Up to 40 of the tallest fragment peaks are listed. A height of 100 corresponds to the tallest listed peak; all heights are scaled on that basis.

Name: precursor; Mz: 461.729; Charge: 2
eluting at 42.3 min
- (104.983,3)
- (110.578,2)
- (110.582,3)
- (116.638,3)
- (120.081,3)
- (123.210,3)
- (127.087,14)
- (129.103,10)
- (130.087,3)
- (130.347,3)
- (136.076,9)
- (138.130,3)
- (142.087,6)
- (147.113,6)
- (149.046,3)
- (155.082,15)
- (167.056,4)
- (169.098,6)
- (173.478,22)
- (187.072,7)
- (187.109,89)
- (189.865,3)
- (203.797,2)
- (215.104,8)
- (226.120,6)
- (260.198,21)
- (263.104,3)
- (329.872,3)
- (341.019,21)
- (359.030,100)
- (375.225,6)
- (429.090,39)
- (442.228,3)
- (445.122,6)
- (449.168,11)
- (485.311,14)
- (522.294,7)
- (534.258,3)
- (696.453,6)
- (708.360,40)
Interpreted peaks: 147.113 (y1), 260.198 (y2), 375.225 (y3), 522.294 (y4), 708.360 (y6), 215.104 (b2), 129.103 (y1-H2O), 130.087 (y1-NH3), 187.109 (a2), 449.168 (internal-GEFD), 120.081 (Imm-F)
Matches: {"DVGEFDLK": "99%"}
Formula: C41H63N9O15 | Theoretical neutral mass: 921.4444 Da | Backbone bonds with an ion: 5 of 7 | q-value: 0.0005 | Source protein: Long-chain-fatty-acid--CoA ligase (fadD, Q72C31) | Order not fixed by the main ion series: D1-V2, G3-E4

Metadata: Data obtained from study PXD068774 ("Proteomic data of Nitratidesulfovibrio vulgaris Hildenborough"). Sampled organism(s): Nitratidesulfovibrio vulgaris str. Hildenborough. The sample: strain: Hildenborough DSM 644; material: whole cell pellet; treatment: no sulfamethoxazole; dose: 0 µM; medium: hydrogen, acetate, sulfate; time: day 31, late stationary phase; extract: tryptic digest of crude extract. Protease for the digest: trypsin. Fragmentation was carried out by HCD, with Orbitrap Fusion as the instrument.